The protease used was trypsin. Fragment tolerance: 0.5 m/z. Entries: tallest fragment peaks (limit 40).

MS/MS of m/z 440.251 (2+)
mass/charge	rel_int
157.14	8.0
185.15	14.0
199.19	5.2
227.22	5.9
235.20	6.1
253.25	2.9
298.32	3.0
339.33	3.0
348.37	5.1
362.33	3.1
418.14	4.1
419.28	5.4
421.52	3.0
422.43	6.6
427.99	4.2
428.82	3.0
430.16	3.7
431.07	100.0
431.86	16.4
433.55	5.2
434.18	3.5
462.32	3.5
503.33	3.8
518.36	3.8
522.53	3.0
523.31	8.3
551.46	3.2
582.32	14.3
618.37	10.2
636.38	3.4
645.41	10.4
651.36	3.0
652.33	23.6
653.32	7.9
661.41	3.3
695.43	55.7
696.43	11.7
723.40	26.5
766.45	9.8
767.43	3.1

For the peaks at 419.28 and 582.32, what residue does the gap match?
The step is 163.04; tyrosine (Y) has residue mass 163.06 and matches it.

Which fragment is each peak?
419.28 -> y4; 582.32 -> y5; 695.43 -> y6; 348.37 -> y6^2; 766.45 -> y7; 185.15 -> b2; 298.32 -> b3; 157.14 -> a2; 618.37 -> a6; 431.07 -> precursor-H2O^2; 696.43 -> y6 M+1; 767.43 -> y7 M+1

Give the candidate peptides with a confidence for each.
IALYQGSK, 98%

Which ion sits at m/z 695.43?
The peak at m/z 695.43 is assigned to y6, which represents the last 6 residues (LYQGSK), charge 1+.